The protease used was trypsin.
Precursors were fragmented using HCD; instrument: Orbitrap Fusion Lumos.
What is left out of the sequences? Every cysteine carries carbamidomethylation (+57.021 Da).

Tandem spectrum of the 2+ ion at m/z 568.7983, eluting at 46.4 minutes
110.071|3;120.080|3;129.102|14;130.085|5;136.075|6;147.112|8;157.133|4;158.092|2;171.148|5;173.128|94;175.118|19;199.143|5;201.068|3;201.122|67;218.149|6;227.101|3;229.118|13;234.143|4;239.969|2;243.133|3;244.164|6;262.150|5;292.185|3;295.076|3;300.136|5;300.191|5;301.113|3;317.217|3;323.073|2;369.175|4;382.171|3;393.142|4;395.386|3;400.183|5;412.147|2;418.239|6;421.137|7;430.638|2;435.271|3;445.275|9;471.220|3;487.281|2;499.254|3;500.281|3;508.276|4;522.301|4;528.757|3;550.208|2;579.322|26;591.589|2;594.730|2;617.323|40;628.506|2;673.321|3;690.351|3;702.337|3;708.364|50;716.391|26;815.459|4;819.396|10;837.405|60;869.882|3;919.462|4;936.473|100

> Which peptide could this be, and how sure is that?
TVVEEGSFLR (0.99)

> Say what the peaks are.
175.118 -> y1, 435.271 -> y3, 522.301 -> y4, 579.322 -> y5, 708.364 -> y6, 837.405 -> y7, 936.473 -> y8, 201.122 -> b2, 300.191 -> b3, 158.092 -> y1-17, 418.239 -> y3-17, 690.351 -> y6-18, 819.396 -> y7-18, 173.128 -> a2, 171.148 -> internal-VV-28, 199.143 -> internal-VV, 229.118 -> internal-VE, 120.080 -> imm(F)

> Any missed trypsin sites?
No, none.